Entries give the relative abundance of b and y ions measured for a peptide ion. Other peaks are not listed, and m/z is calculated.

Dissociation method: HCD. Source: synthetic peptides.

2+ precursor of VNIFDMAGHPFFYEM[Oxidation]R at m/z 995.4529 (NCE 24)
[
mz=1005.450 int=100 = y7+
mz=985.456 int=81 = b9+
mz=1199.530 int=36 = y9+
mz=832.355 int=21 = y13++
mz=214.119 int=18 = b2+
mz=701.308 int=17 = y11++
mz=322.154 int=16 = y2+
mz=1270.567 int=15 = y10+
mz=888.897 int=14 = y14++
mz=1142.509 int=13 = y8+
mz=1376.646 int=12 = b12+
mz=327.203 int=8 = b3+
mz=848.397 int=8 = b8+
mz=589.298 int=8 = b5+
mz=614.260 int=7 = y4+
mz=761.329 int=6 = y5+
mz=175.119 int=5 = y1+
mz=1229.577 int=5 = b11+
mz=451.197 int=4 = y3+
mz=1401.608 int=4 = y11+
mz=791.376 int=4 = b7+
mz=720.339 int=4 = b6+
]

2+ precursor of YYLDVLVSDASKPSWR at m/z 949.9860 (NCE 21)
[
mz=545.283 int=100 = y4+
mz=1033.506 int=88 = y9+
mz=1245.659 int=58 = y11+
mz=1132.575 int=52 = y10+
mz=767.397 int=36 = b6+
mz=831.447 int=35 = y7+
mz=786.923 int=34 = y14++
mz=866.466 int=33 = b7+
mz=654.313 int=33 = b5+
mz=673.378 int=29 = y5+
mz=672.867 int=25 = y12++
mz=555.245 int=25 = b4+
mz=946.474 int=24 = y8+
mz=730.381 int=22 = y13++
mz=760.410 int=19 = y6+
mz=1354.689 int=19 = b12+
mz=327.134 int=19 = b2+
mz=1068.525 int=14 = b9+
mz=1344.727 int=11 = y12+
mz=1459.754 int=11 = y13+
mz=1139.562 int=10 = b10+
mz=868.454 int=10 = y15++
mz=1226.594 int=9 = b11+
mz=623.333 int=9 = y11++
mz=175.119 int=9 = y1+
mz=953.498 int=8 = b8+
mz=440.218 int=6 = b3+
mz=1724.853 int=6 = b15+
]

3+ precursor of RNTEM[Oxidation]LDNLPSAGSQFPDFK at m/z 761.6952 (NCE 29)
[
mz=1180.563 int=100 = y11+
mz=990.431 int=83 = b8+
mz=1103.515 int=70 = b9+
mz=590.785 int=65 = y11++
mz=552.261 int=62 = b9++
mz=925.441 int=40 = y8+
mz=506.261 int=40 = y4+
mz=876.388 int=31 = b7+
mz=648.277 int=28 = b5+
mz=1083.510 int=28 = y10+
mz=653.329 int=26 = y5+
mz=294.181 int=23 = y2+
mz=147.113 int=21 = y1+
mz=1063.989 int=21 = y19++
mz=996.479 int=17 = y9+
mz=868.420 int=15 = y7+
mz=495.719 int=14 = b8++
mz=647.327 int=14 = y12++
mz=501.242 int=12 = b4+
mz=438.698 int=12 = b7++
mz=704.349 int=9 = y13++
mz=995.452 int=9 = b18++
mz=781.388 int=8 = y6+
]

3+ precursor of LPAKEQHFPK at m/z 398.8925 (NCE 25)
[
mz=541.293 int=100 = y9++
mz=492.767 int=19 = y8++
mz=244.166 int=9 = y2+
mz=457.248 int=5 = y7++
mz=391.234 int=3 = y3+
mz=785.394 int=2 = y6+
mz=211.144 int=2 = b2+
mz=147.113 int=2 = y1+
mz=528.293 int=2 = y4+
mz=913.489 int=2 = y7+
mz=476.256 int=2 = b8++
mz=984.526 int=1 = y8+
mz=656.352 int=1 = y5+
mz=402.722 int=1 = b7++
mz=328.679 int=1 = y5++
mz=524.782 int=1 = b9++
]

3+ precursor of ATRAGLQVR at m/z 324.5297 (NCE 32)
[
mz=175.119 int=100 = y1+
mz=457.252 int=62 = b5+
mz=402.246 int=53 = y3+
mz=274.187 int=45 = y2+
mz=450.772 int=25 = y8++
mz=329.193 int=16 = b3+
mz=643.389 int=16 = y6+
mz=400.248 int=14 = y7++
mz=572.352 int=9 = y5+
mz=570.336 int=8 = b6+
mz=173.092 int=3 = b2+
]

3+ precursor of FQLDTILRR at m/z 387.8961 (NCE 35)
[
mz=329.722 int=100 = y5++
mz=443.777 int=99 = y7++
mz=175.119 int=47 = y1+
mz=507.806 int=35 = y8++
mz=387.235 int=20 = y6++
mz=276.134 int=11 = b2+
mz=658.436 int=6 = y5+
mz=773.463 int=6 = y6+
mz=279.198 int=3 = y4++
]

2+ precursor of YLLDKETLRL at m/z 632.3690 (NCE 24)
[
mz=494.295 int=100 = y8++
mz=987.583 int=60 = y8+
mz=874.499 int=55 = y7+
mz=277.155 int=46 = b2+
mz=550.837 int=27 = y9++
mz=631.377 int=26 = y5+
mz=566.822 int=26 = b9++
mz=759.472 int=20 = y6+
mz=502.335 int=13 = y4+
mz=505.266 int=13 = b4+
mz=288.203 int=11 = y2+
mz=132.102 int=6 = y1+
]

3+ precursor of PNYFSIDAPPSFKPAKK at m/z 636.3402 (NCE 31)
[
mz=500.303 int=100 = y9++
mz=902.546 int=55 = y8+
mz=212.103 int=44 = b2+
mz=999.599 int=33 = y9+
mz=837.378 int=27 = b7+
mz=375.166 int=27 = b3+
mz=147.113 int=24 = y1+
mz=693.393 int=20 = y13++
mz=848.459 int=18 = y15++
mz=522.235 int=16 = b4+
mz=535.821 int=15 = y10++
mz=609.267 int=15 = b5+
mz=443.298 int=14 = y4+
mz=766.927 int=12 = y14++
mz=908.415 int=11 = b8+
mz=451.777 int=9 = y8++
mz=593.335 int=7 = y11++
mz=1185.663 int=6 = y11+
mz=722.351 int=5 = b6+
mz=571.393 int=4 = y5+
]

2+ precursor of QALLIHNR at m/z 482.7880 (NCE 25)
[
mz=426.221 int=100 = y3+
mz=539.305 int=97 = y4+
mz=765.473 int=72 = y6+
mz=652.389 int=72 = y5+
mz=313.187 int=46 = b3+
mz=200.103 int=38 = b2+
mz=383.240 int=25 = y6++
mz=289.162 int=25 = y2+
mz=175.119 int=20 = y1+
mz=326.698 int=12 = y5++
mz=418.759 int=12 = y7++
mz=426.271 int=9 = b4+
mz=836.510 int=8 = y7+
mz=270.156 int=7 = y4++
mz=539.355 int=5 = b5+
mz=676.414 int=3 = b6+
]